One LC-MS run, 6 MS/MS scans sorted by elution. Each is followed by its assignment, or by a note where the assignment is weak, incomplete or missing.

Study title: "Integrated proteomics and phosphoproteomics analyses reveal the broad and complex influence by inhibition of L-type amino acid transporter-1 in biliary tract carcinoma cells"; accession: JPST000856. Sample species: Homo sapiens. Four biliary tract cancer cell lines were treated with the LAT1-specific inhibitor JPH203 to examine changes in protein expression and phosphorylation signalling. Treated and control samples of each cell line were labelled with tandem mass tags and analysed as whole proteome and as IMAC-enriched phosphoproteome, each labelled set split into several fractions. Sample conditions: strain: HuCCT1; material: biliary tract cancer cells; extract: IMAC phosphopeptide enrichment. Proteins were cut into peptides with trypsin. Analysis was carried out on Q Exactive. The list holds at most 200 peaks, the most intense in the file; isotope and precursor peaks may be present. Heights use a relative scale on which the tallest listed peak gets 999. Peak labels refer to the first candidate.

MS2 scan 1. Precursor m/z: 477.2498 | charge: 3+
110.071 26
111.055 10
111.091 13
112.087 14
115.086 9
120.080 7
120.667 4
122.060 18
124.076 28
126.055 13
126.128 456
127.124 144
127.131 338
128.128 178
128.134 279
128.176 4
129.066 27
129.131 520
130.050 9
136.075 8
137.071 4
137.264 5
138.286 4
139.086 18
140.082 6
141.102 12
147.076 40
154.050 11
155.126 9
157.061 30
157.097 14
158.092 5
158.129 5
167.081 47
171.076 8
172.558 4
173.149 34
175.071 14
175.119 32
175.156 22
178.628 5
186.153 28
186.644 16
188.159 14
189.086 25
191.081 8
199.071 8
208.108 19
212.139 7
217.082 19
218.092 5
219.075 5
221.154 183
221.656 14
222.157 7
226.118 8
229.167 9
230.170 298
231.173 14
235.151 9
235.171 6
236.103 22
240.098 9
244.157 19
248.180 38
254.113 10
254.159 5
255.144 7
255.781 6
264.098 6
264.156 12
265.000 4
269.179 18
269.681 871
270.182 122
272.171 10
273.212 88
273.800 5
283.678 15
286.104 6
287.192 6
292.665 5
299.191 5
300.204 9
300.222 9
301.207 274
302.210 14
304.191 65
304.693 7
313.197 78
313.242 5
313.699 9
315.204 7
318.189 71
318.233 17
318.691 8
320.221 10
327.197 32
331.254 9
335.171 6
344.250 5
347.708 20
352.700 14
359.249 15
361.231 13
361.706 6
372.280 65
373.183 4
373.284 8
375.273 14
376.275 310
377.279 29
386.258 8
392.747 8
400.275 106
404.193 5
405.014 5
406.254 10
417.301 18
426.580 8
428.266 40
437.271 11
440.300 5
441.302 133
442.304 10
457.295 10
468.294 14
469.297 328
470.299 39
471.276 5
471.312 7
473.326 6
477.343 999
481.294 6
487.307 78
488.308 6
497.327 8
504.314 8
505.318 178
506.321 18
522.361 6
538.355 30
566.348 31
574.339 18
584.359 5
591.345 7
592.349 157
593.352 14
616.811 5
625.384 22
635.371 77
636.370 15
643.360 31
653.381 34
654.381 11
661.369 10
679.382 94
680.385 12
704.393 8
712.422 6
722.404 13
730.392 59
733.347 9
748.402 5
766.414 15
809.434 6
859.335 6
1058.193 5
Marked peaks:
376.275 y1 +K[TMT6plex]
505.318 y2 +E
592.349 y3 +S
679.382 y4 +S
766.414 y5 +S
301.207 b1 +[TMT6plex]-A
400.275 b2 +V
359.249 y1-NH3
487.307 y2-H2O
244.157 y2-H2O 2+
574.339 y3-H2O
661.369 y4-H2O
748.402 y5-H2O
469.297 b3-H3PO4
566.348 b4-H3PO4
653.381 b5-H3PO4
733.347 b5-H2O
273.212 a1
372.280 a2
230.170 tag ion
126.128 reporter
127.124 reporter
127.131 reporter
128.128 reporter
128.134 reporter
129.131 reporter
231.173 tag ion isotope
302.210 b1 isotope
373.284 a2 isotope
377.279 y1 isotope
470.299 b3-H3PO4 isotope
488.308 y2-H2O isotope
506.321 y2 isotope
593.352 y3 isotope
654.381 b5-H3PO4 isotope
680.385 y4 isotope
Peptide candidates: {"[TMT6plex]-AVS[Phospho]PSSSEK[TMT6plex]": "very strong"}
Mods: a TMT 6/10/11-plex tag on the N-terminus, phosphorylation on S3 and a TMT 6/10/11-plex tag on K9 | Elemental formula: C52[13C]8H103N12[15N]2O23P | Backbone bonds with an ion: 7 of 8

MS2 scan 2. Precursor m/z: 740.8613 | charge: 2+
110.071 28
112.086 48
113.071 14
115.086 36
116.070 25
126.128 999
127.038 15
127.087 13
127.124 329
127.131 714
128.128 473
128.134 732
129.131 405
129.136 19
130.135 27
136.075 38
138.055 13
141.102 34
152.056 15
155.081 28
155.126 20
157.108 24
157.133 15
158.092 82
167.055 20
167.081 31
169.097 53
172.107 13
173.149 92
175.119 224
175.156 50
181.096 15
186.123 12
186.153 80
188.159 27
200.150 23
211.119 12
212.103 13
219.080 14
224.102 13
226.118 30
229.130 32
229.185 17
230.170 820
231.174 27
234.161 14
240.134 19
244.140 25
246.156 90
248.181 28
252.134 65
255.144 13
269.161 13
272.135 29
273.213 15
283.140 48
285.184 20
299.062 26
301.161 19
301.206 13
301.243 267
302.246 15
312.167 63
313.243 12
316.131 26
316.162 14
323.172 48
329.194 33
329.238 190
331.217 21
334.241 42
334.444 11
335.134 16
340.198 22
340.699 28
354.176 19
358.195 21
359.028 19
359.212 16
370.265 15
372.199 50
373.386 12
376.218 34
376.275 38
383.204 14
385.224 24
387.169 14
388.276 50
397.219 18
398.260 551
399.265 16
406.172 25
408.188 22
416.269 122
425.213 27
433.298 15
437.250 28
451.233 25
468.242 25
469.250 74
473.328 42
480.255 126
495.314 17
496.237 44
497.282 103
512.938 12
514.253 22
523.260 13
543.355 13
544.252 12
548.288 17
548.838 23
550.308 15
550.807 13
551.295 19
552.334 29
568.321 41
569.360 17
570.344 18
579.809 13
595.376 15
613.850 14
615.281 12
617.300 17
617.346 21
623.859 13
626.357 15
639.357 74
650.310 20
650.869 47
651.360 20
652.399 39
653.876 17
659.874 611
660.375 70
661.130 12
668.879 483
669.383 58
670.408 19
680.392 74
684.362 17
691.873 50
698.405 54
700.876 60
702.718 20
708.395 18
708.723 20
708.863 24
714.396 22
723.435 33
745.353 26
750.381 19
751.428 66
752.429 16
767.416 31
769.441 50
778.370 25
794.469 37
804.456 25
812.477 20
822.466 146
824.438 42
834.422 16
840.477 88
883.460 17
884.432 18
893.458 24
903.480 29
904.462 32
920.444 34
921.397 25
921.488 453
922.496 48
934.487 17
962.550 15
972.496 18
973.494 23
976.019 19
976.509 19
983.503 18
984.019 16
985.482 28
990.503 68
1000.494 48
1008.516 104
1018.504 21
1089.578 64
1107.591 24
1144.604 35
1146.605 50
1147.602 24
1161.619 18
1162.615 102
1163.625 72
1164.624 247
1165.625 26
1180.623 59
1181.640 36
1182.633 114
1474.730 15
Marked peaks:
175.119 y1 +R
331.217 y2 +R
884.432 y7
985.482 y8 +T
329.238 b1 +[TMT6plex]-V
496.237 b2 +S[Phospho]
157.108 y1-H2O
158.092 y1-NH3
398.260 b2-H3PO4
301.243 a1
468.242 a2
691.873 p-H3PO4 2+
112.086 imm R-NH3
136.075 imm Y
230.170 tag ion
126.128 reporter
127.124 reporter
127.131 reporter
128.128 reporter
128.134 reporter
129.131 reporter
129.136 reporter
130.135 reporter
231.174 tag ion isotope
302.246 a1 isotope
399.265 b2-H3PO4 isotope
Peptide candidates: {"[TMT6plex]-VS[Phospho]TDAFYGRR": "moderate", "[TMT6plex]-VST[Phospho]DAFYGRR": "very weak"}

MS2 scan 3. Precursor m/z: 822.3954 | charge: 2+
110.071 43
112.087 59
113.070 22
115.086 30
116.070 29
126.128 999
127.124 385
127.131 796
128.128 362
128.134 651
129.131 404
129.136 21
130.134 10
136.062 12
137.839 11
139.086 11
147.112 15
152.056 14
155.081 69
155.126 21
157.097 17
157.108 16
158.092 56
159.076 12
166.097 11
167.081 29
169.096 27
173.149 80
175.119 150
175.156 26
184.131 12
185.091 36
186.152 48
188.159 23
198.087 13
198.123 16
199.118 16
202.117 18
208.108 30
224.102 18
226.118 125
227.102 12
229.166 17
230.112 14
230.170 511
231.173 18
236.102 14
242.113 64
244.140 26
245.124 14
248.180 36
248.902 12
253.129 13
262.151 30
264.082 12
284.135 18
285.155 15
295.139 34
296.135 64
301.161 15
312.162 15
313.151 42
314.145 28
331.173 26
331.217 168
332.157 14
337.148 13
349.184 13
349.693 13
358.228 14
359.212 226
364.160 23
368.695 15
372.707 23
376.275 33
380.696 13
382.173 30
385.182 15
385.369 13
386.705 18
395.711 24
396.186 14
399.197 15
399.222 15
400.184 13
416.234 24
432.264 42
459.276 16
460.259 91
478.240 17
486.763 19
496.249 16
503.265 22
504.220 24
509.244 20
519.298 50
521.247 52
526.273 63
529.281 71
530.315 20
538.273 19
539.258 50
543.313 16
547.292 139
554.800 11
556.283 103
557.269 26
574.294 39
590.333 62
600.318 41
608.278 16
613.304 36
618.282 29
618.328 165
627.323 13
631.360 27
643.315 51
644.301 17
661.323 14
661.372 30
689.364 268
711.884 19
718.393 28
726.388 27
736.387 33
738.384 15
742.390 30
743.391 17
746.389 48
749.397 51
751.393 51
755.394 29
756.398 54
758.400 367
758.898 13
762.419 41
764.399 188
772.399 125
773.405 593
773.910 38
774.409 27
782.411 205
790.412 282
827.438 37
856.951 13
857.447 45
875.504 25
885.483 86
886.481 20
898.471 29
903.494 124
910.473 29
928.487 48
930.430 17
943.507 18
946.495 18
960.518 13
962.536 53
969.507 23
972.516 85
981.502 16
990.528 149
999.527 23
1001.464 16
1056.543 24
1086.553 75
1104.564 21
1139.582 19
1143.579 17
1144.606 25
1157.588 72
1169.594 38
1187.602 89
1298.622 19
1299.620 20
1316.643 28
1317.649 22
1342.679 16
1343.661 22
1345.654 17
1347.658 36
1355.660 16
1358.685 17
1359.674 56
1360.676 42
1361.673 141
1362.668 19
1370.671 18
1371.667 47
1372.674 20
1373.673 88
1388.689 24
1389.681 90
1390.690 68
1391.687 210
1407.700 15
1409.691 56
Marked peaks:
175.119 y1 +R
262.151 y2 +S
359.212 b1 +[TMT6plex]-E
460.259 b2 +T
547.292 b3 +S
618.328 b4 +A
689.364 b5 +A
790.412 b6 +T
903.494 b7 +L
990.528 b8 +S
1144.606 b10 +PG
157.108 y1-H2O
158.092 y1-NH3
244.140 y2-H2O
245.124 y2-NH3
331.173 y3-H3PO4
556.283 y6-H3PO4
643.315 y7-H3PO4
756.398 y8-H3PO4
857.447 y9-H3PO4
928.487 y10-H3PO4
999.527 y11-H3PO4
1086.553 y12-H3PO4
1187.602 y13-H3PO4
529.281 b3-H2O
600.318 b4-H2O
772.399 b6-H2O
885.483 b7-H2O
972.516 b8-H2O
331.217 a1
432.264 a2
519.298 a3
590.333 a4
661.372 a5
762.419 a6
875.504 a7
962.536 a8
773.405 p-H3PO4 2+
155.081 int(PG)
157.097 int(SP-CO)
159.076 int(SA)
167.081 int(SP-H2O)
185.091 int(SP)
224.102 int(SPG-H2O)
226.118 int(PGA)
230.112 int(SAA)
242.113 int(SPG)
313.151 int(SPGA)
399.222 int(TLSP)
112.087 imm R-NH3
230.170 tag ion
126.128 reporter
127.124 reporter
127.131 reporter
128.128 reporter
128.134 reporter
129.131 reporter
129.136 reporter
130.134 reporter
231.173 tag ion isotope
773.910 p-H3PO4 2+ isotope
774.409 p-H3PO4 2+ 2nd isotope
886.481 b7-H2O isotope
Peptide candidates: {"[TMT6plex]-ETSAATLSPGAS[Phospho]SR": "weak", "[TMT6plex]-ETSAATLSPGASS[Phospho]R": "weak", "[TMT6plex]-ETSAATLS[Phospho]PGASSR": "very weak"}

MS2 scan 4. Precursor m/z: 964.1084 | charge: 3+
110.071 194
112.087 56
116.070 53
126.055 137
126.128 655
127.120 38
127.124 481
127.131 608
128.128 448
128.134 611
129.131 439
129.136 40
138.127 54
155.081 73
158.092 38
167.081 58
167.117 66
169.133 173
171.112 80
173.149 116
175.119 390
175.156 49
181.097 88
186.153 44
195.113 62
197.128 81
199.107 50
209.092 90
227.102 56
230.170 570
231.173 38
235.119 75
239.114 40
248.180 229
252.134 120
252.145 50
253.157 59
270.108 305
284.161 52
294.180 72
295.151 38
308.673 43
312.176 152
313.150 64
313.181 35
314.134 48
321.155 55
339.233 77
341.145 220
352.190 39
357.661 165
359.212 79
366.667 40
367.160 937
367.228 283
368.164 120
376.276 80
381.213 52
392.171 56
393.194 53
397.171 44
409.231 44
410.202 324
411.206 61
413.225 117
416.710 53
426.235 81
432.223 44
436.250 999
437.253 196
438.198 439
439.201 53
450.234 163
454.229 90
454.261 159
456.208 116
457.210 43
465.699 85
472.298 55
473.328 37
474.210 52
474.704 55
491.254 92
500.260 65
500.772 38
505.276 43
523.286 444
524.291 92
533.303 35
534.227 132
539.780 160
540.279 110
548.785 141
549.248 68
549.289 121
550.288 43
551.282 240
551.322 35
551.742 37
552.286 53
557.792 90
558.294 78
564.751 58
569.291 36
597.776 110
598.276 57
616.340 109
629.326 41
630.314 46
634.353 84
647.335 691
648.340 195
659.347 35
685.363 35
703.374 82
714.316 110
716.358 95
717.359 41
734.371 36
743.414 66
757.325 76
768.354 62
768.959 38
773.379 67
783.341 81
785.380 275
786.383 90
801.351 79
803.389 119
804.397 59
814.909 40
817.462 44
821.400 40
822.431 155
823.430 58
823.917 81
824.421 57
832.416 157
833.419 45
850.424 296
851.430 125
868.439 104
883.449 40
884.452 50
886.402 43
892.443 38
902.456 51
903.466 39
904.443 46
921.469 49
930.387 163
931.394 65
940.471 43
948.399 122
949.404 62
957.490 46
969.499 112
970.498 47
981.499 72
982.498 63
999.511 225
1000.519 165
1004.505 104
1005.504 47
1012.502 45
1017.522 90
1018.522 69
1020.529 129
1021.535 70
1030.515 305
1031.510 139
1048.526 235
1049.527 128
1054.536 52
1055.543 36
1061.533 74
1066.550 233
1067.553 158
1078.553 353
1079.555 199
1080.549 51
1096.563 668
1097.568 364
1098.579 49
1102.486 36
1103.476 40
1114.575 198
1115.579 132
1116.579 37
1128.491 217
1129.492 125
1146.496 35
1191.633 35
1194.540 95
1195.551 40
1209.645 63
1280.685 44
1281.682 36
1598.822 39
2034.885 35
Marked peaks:
175.119 y1 +R
312.176 y2 +H
413.225 y3 +T
647.335 y5 +PH
549.248 y9 2+
1194.540 y10 +P
597.776 y10 2+
367.228 b1 +[TMT6plex]-H
534.227 b2 +S[Phospho]
366.667 b4 2+ +PT
948.399 b6 +SE
474.704 b6 2+
1146.496 b8 +PT
158.092 y1-NH3
295.151 y2-NH3
629.326 y5-H2O
630.314 y5-NH3
716.358 y6-H3PO4
803.389 y7-H3PO4
902.456 y8-H3PO4
999.511 y9-H3PO4
500.260 y9-H3PO4 2+
1096.563 y10-H3PO4
548.785 y10-H3PO4 2+
1209.645 y11-H3PO4
1280.685 y12-H3PO4
823.917 y16-H3PO4 2+
436.250 b2-H3PO4
533.303 b3-H3PO4
634.353 b4-H3PO4
714.316 b4-H2O
357.661 b4-H2O 2+
801.351 b5-H2O
850.424 b6-H3PO4
930.387 b6-H2O
465.699 b6-H2O 2+
1048.526 b8-H3PO4
1128.491 b8-H2O
564.751 b8-H2O 2+
783.341 b13-H2O 2+
339.233 a1
155.081 int(PG)
167.117 int(PP-CO)
169.133 int(PV-CO)
171.112 int(PT-CO)
181.097 int(PT-H2O)
195.113 int(PP)
197.128 int(PV)
199.107 int(PT)
209.092 int(EP-H2O)
227.102 int(EP)
235.119 int(PH)
239.114 int(HT)
252.134 int(PPG)
270.108 int(PGD)
284.161 int(PVS)
294.180 int(PPV)
314.134 int(SEP)
341.145 int(PGDA)
367.160 int(PPGD)
381.213 int(PPVS)
438.198 int(PPGDA)
450.234 int(PTPPG)
454.229 int(PGDAL)
551.282 int(PPGDAL)
110.071 imm H
112.087 imm R-NH3
230.170 tag ion
126.128 reporter
127.120 reporter
127.124 reporter
127.131 reporter
128.128 reporter
128.134 reporter
129.131 reporter
129.136 reporter
231.173 tag ion isotope
313.181 y2 isotope
368.164 int(PPGD) isotope
437.253 b2-H3PO4 isotope
439.201 int(PPGDA) isotope
549.289 y10-H3PO4 2+ isotope
552.286 int(PPGDAL) isotope
598.276 y10 2+ isotope
648.340 y5 isotope
717.359 y6-H3PO4 isotope
804.397 y7-H3PO4 isotope
824.421 y16-H3PO4 2+ isotope
851.430 b6-H3PO4 isotope
903.466 y8-H3PO4 isotope
931.394 b6-H2O isotope
949.404 b6 isotope
1000.519 y9-H3PO4 isotope
1049.527 b8-H3PO4 isotope
1097.568 y10-H3PO4 isotope
1098.579 y10-H3PO4 2nd isotope
1129.492 b8-H2O isotope
1195.551 y10 isotope
1281.682 y12-H3PO4 isotope
Peptide candidates: {"[TMT6plex]-HS[Phospho]PTSEPTPPGDALPPVSS[Phospho]PHTHR": "strong"}
Mods: a TMT 6/10/11-plex tag on the N-terminus, phosphorylation on S2 and phosphorylation on S19 | Elemental formula: C116[13C]4H187N34[15N]O44P2 | Backbone bonds with an ion: 11 of 23

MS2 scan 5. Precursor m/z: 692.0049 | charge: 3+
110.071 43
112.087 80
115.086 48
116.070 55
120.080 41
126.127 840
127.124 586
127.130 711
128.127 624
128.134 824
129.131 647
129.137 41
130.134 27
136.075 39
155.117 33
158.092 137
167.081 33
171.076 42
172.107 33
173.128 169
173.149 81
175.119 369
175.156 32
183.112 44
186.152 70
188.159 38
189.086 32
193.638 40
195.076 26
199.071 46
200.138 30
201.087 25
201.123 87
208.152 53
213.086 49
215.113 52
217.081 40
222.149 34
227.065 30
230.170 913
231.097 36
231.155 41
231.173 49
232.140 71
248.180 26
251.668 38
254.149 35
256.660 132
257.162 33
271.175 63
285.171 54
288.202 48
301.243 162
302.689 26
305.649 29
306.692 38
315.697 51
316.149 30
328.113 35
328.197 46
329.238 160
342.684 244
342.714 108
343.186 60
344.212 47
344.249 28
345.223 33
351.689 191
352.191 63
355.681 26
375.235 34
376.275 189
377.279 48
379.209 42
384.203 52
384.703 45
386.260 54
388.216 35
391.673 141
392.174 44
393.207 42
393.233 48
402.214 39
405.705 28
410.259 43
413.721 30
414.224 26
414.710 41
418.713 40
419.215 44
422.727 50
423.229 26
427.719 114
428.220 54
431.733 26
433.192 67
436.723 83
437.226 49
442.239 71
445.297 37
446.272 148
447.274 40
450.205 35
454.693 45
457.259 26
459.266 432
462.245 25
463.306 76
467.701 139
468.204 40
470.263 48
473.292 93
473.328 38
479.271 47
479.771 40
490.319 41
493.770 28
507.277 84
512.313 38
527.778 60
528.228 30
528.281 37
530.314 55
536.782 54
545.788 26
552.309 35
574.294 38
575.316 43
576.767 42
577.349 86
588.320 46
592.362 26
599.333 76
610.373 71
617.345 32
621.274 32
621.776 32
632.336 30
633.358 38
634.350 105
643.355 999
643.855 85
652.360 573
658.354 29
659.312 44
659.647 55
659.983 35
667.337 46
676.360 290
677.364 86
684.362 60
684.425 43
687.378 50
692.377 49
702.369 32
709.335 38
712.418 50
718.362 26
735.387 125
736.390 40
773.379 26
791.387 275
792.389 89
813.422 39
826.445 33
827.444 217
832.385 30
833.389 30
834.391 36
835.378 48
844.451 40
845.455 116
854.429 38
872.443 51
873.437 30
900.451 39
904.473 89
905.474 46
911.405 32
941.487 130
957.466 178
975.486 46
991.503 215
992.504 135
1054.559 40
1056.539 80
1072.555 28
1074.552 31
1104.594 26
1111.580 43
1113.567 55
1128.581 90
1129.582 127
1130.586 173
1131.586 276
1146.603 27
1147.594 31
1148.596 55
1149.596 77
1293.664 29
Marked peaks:
175.119 y1 +R
288.202 y2 +I
375.235 y3 +S
446.272 y4 +A
575.316 y5 +E
676.360 y6 +T
791.387 y7 +D
904.473 y8 +I
991.503 y9 +S
1104.594 y10 +I
193.638 b1 2+ +[TMT6plex]-R
222.149 b2 2+ +G
305.649 b3 2+ +S[Phospho]
391.673 b5 2+ +GD
158.092 y1-NH3
271.175 y2-NH3
658.354 y6-H2O
773.379 y7-H2O
512.313 b3-H3PO4
256.660 b3-H3PO4 2+
285.171 b4-H3PO4 2+
684.362 b5-H3PO4
342.684 b5-H3PO4 2+
393.207 b6-H3PO4 2+
433.192 b6-H2O 2+
872.443 b7-H3PO4
436.723 b7-H3PO4 2+
1072.555 b9-H3PO4
536.782 b9-H3PO4 2+
576.767 b9-H2O 2+
316.149 int(SID)
112.087 imm R-NH3
230.170 tag ion
126.127 reporter
127.124 reporter
127.130 reporter
128.127 reporter
128.134 reporter
129.131 reporter
129.137 reporter
130.134 reporter
231.173 tag ion isotope
257.162 b3-H3PO4 2+ isotope
343.186 b5-H3PO4 2+ isotope
392.174 b5 2+ isotope
437.226 b7-H3PO4 2+ isotope
447.274 y4 isotope
677.364 y6 isotope
792.389 y7 isotope
905.474 y8 isotope
992.504 y9 isotope
Peptide candidates: {"[TMT6plex]-RGS[Phospho]GDTSISIDTEASIR": "very strong"}
Mods: a TMT 6/10/11-plex tag on the N-terminus and phosphorylation on S3 | Elemental formula: C78[13C]4H142N24[15N]O35P | Backbone bonds with an ion: 14 of 16

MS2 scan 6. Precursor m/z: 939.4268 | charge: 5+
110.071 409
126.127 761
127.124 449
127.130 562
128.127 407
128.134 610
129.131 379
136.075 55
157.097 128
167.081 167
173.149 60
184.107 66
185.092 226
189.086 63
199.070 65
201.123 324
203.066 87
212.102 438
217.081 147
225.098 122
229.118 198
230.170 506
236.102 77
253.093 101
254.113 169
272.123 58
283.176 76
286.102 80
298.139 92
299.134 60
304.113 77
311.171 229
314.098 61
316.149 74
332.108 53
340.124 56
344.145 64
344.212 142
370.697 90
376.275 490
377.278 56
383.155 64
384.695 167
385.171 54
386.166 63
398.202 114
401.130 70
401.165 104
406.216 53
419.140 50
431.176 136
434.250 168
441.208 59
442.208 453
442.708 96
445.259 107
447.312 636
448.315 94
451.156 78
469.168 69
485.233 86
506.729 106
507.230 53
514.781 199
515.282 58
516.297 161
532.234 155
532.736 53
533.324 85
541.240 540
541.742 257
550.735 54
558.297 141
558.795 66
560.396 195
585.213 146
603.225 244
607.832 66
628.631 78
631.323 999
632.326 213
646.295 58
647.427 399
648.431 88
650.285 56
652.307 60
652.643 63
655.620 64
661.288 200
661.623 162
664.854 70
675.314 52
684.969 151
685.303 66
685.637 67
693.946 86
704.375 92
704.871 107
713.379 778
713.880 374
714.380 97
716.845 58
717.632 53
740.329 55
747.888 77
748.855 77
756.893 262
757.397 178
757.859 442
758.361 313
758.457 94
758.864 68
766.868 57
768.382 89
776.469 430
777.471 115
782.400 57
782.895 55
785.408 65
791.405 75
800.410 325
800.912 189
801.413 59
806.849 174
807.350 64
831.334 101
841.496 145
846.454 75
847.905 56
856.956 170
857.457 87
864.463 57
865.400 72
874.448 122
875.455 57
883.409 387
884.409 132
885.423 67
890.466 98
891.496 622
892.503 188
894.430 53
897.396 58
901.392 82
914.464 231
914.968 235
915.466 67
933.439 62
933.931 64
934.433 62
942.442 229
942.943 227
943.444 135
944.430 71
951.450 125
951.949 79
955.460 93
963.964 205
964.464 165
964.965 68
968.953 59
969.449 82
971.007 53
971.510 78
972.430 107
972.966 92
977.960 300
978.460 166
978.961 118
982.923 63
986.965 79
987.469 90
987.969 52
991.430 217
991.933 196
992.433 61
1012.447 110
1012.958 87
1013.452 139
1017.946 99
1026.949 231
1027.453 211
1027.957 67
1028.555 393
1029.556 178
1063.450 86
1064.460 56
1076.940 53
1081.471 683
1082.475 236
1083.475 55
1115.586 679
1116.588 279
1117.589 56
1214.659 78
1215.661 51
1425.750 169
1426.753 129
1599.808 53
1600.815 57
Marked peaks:
376.275 y1 +K[TMT6plex]
447.312 y2 +A
560.396 y3 +I
647.427 y4 +S
776.469 y5 +E
891.496 y6 +D
1028.555 y7 +H
514.781 y7 2+
1115.586 y8 +S
558.297 y8 2+
1214.659 y9 +V
607.832 y9 2+
664.854 y10 2+ +N
1425.750 y11 +P
713.379 y11 2+
756.893 y12 2+ +S
1599.808 y13 +S
800.410 y13 2+
856.956 y14 2+ +I
914.464 y15 2+ +D
971.007 y16 2+ +I
344.212 b1 +[TMT6plex]-N
445.259 b2 +T
516.297 b3 +A
631.323 b4 +D
768.382 b5 +H
384.695 b5 2+
883.409 b6 +D
442.208 b6 2+
1012.447 b7 +E
506.729 b7 2+
693.946 b16 3+
717.632 b17 3+ +A
758.457 y5-H2O
704.375 y11-H2O 2+
704.871 y11-NH3 2+
747.888 y12-H2O 2+
791.405 y13-H2O 2+
865.400 b6-H2O
1081.471 b8-H3PO4
541.240 b8-H3PO4 2+
806.849 b12-H3PO4 2+
991.430 b16-H3PO4 2+
1026.949 b17-H3PO4 2+
157.097 int(PS-CO)
167.081 int(PS-H2O)
184.107 int(PN-CO)
185.092 int(PS)
189.086 int(SE-CO)
199.070 int(SE-H2O)
201.123 int(IS)
203.066 int(SD)
212.102 int(PN)
217.081 int(SE)
225.098 int(SH)
229.118 int(DI)
253.093 int(DH)
254.113 int(PSS-H2O)
272.123 int(PSS)
286.102 int(SSE-H2O)
298.139 int(SDI-H2O)
299.134 int(SPN)
304.113 int(SSE)
311.171 int(PNV)
314.098 int(ESD-H2O)
316.149 int(SDI)
332.108 int(ESD)
340.124 int(SHD)
344.145 int(DID)
386.166 int(SSPN)
398.202 int(SPNV)
401.165 int(PSSE)
419.140 int(SESD)
431.176 int(SDID)
441.208 int(PTGNA)
469.168 int(SHDE)
603.225 int(PSSESD)
650.285 int(PNVSHD)
110.071 imm H
230.170 tag ion
126.127 reporter
127.124 reporter
127.130 reporter
128.127 reporter
128.134 reporter
129.131 reporter
377.278 y1 isotope
442.708 b6 2+ isotope
448.315 y2 isotope
507.230 b7 2+ isotope
515.282 y7 2+ isotope
541.742 b8-H3PO4 2+ isotope
558.795 y8 2+ isotope
632.326 b4 isotope
648.431 y4 isotope
713.880 y11 2+ isotope
714.380 y11 2+ 2nd isotope
757.397 y12 2+ isotope
777.471 y5 isotope
800.912 y13 2+ isotope
801.413 y13 2+ 2nd isotope
807.350 b12-H3PO4 2+ isotope
857.457 y14 2+ isotope
884.409 b6 isotope
892.503 y6 isotope
914.968 y15 2+ isotope
915.466 y15 2+ 2nd isotope
971.510 y16 2+ isotope
991.933 b16-H3PO4 2+ isotope
992.433 b16-H3PO4 2+ 2nd isotope
1013.452 b7 isotope
1027.453 b17-H3PO4 2+ isotope
1027.957 b17-H3PO4 2+ 2nd isotope
1029.556 y7 isotope
1082.475 b8-H3PO4 isotope
1083.475 b8-H3PO4 2nd isotope
1116.588 y8 isotope
1117.589 y8 2nd isotope
1215.661 y9 isotope
1426.753 y11 isotope
1600.815 y13 isotope
Peptide candidates: {"[TMT6plex]-NTADHDES[Phospho]PPRT[Phospho]PTGNAPSSESDIDISSPNVSHDESIAK[TMT6plex]": "strong"}
Mods: a TMT 6/10/11-plex tag on the N-terminus, phosphorylation on S8, phosphorylation on T12 and a TMT 6/10/11-plex tag on K39 | Elemental formula: C182[13C]8H302N52[15N]2O80P2 | Backbone bonds with an ion: 25 of 38 | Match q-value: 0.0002